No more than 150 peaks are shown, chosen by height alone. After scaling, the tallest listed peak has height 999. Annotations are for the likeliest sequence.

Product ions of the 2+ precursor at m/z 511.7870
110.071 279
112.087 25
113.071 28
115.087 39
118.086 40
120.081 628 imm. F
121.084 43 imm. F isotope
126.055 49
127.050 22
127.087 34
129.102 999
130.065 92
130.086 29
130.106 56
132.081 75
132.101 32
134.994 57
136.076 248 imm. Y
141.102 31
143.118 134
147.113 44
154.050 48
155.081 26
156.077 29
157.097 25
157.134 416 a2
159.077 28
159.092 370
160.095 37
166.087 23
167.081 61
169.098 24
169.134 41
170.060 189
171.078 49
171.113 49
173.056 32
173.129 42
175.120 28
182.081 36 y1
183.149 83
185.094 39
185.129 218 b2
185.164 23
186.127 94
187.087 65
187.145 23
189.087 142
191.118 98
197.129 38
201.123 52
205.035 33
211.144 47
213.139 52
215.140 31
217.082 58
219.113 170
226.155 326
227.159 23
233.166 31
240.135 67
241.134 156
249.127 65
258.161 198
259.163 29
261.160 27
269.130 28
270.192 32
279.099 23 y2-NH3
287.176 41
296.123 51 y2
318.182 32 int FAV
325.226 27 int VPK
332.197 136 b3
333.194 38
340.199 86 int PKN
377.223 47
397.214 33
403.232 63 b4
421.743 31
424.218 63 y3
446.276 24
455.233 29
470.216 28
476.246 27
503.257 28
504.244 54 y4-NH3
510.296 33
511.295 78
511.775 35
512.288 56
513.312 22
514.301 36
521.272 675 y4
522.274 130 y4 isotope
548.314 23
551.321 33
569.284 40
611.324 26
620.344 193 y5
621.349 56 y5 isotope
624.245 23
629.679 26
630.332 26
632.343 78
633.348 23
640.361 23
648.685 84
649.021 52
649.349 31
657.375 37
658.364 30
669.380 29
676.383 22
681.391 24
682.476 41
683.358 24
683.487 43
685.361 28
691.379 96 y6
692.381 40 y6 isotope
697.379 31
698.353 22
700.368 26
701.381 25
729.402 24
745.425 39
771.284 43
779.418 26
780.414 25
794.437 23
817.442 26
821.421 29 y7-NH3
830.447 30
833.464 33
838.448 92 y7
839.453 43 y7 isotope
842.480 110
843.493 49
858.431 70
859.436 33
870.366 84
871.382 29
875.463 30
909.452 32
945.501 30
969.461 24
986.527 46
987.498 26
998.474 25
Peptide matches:
  ALFAVPKNY [0.99]
Mods: none
Formula: C50H75N11O12
Explained intensity: 32%
Backbone bonds with an ion: 7 of 8
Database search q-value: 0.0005
Protein match: Cleavage and polyadenylation specificity factor subunit 5 (NUDT21, O43809)
Position in protein: 183-191
Species: Homo sapiens

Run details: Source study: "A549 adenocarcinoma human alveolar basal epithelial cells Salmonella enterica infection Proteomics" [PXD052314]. Species listed for the study: Escherichia coli and Homo sapiens. The sample: strain: A549; material: cells. The peptides were analyzed without enzymatic digestion. The spectra come from Orbitrap Exploris 480, and fragmentation was by HCD.